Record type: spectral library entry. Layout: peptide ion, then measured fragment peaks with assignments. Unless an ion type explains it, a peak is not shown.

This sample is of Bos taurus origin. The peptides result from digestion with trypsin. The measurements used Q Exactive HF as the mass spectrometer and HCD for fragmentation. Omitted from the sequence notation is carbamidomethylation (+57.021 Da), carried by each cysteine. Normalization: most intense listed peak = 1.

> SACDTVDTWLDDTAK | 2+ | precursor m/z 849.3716
129.102	0.19 "y1-H2O"
131.081	0.19 "a2"
133.043	0.56 "imm(C(cam))"
147.113	0.30 "y1"
159.075	0.32 "b2"
159.091	0.14 "imm(W)"
201.124	0.15 "y2-NH3"
218.150	0.32 "y2"
319.108	0.18 "b3"
319.198	0.37 "y3"
359.102	0.22 "internal CDT-H2O"
377.114	0.29 "internal CDT"
434.222	0.26 "y4"
517.165	0.13 "b5-H2O"
549.249	0.37 "y5"
662.340	0.66 "y6"
949.460	0.45 "y8"
1046.476	0.15 "y9-H2O"
1064.490	1.00 "y9"
1163.556	0.55 "y10"
1264.605	0.33 "y11"
1379.633	0.36 "y12"
Chance of being right: 99%

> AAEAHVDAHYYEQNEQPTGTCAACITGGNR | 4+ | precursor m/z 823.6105
133.043	0.18 "imm(C(cam))"
171.112	0.17 "internal PT-CO"
175.119	0.22 "y1"
199.107	0.13 "internal PT"
216.099	0.11 "internal TGG"
232.074	0.15 "internal CA"
346.179	0.13 "y3"
355.158	0.13 "internal EQP"
403.204	0.48 "y4"
451.706	0.11 "b9++"
480.220	0.11 "b5"
504.251	1.00 "y5"
533.240	0.13 "b10++"
614.767	0.12 "b11++"
617.335	0.49 "y6"
679.295	0.16 "b12++"
694.310	0.17 "b7"
718.327	0.34 "y14++"
743.317	0.24 "b13++"
777.363	0.85 "y7"
800.343	0.23 "b14++"
800.851	0.26 "b14++ M+1"
848.401	0.69 "y8"
864.868	0.50 "b15++"
902.404	0.17 "b9"
919.434	0.40 "y9"
928.896	0.68 "b16++"
1065.473	0.14 "b10"
1079.471	0.30 "y10"
1228.525	0.11 "b11"
1229.528	0.11 "b11 M+1"
1237.541	0.24 "y12"
1338.575	0.11 "y13"
1357.566	0.18 "b12"
1435.624	0.17 "y14"
Chance of being right: 99%

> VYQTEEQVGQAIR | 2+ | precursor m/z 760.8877
136.076	0.30 "imm(Y)"
175.119	0.28 "y1"
202.120	0.03 "internal QT-CO"
212.102	0.10 "internal QT-H2O"
213.086	0.05 "internal TE-H2O"
230.113	0.08 "internal QT"
231.099	0.03 "internal TE"
235.144	0.52 "a2"
257.125	0.04 "internal GQA"
263.139	0.18 "b2"
288.203	0.08 "y2"
292.129	0.19 "internal YQ"
359.240	0.12 "y3"
391.196	0.10 "b3"
393.175	0.03 "internal YQT"
488.195	0.05 "internal QTEE"
492.245	0.04 "b4"
527.294	0.04 "y5-NH3"
544.319	0.66 "y5"
603.279	0.03 "b5-H2O"
620.816	0.27 "y11-H2O++"
643.386	0.31 "y6"
702.349	0.04 "y12-H2O++"
771.445	0.33 "y7"
883.466	0.04 "y8-NH3"
900.488	0.54 "y8"
1011.523	0.04 "y9-H2O"
1012.519	0.04 "y9-H2O M+1"
1029.529	0.50 "y9"
1112.563	0.07 "y10-H2O"
1130.575	1.00 "y10"
1240.627	0.11 "y11-H2O"
1241.615	0.23 "y11-NH3"
1258.635	0.37 "y11"
Chance of being right: 99%